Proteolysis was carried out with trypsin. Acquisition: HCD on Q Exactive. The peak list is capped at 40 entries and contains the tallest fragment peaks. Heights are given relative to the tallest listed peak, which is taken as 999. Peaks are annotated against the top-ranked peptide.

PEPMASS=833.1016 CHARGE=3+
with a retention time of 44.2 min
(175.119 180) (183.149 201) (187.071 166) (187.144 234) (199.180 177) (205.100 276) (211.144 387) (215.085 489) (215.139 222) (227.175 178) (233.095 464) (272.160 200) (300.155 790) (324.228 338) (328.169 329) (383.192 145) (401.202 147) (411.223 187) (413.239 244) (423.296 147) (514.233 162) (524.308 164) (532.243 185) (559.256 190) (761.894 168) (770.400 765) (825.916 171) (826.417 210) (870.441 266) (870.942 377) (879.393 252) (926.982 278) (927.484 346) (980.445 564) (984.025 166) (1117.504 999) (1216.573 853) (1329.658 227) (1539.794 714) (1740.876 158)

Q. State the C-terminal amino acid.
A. Arginine (R).

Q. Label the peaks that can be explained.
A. 1117.504 y9 | 1216.573 y10 | 300.155 internal IGE | 770.400 y13^2 | 1539.794 y13 | 980.445 y8 | 215.085 b2-H2O | 233.095 b2 | 211.144 internal PL | 870.942 y15^2 isotope | 927.484 y16^2 isotope | 324.228 internal PLI | 328.169 b3-H2O | 926.982 y16^2 | 205.100 a2 | 870.441 y15^2 | 879.393 y7 | 413.239 internal IGEI | 187.144 internal TI-CO | 1329.658 y11 | 215.139 internal TI | 826.417 y14-H2O^2 isotope | 183.149 internal PL-CO | 272.160 internal TIG | 559.256 y9^2 | 411.223 internal IAEP | 532.243 b5 | 175.119 y1 | 227.175 internal II | 199.180 internal II-CO | 825.916 y14-H2O^2 | 761.894 y13-NH3^2 | 187.071 internal GE | 514.233 b5-H2O | 423.296 internal PLIV | 401.202 internal TIGE

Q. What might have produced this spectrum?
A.
1) MTIGEIIAEPLIVHTNMTTQER - 0.99

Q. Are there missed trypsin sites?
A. No, none.

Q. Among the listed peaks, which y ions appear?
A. y1, y7, y8, y9, y10, y11, y13, y15 and y16.

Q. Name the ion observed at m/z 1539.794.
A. Peak m/z 1539.794 -> y13: the last 13 residues (PLIVHTNMTTQER), charge 1+.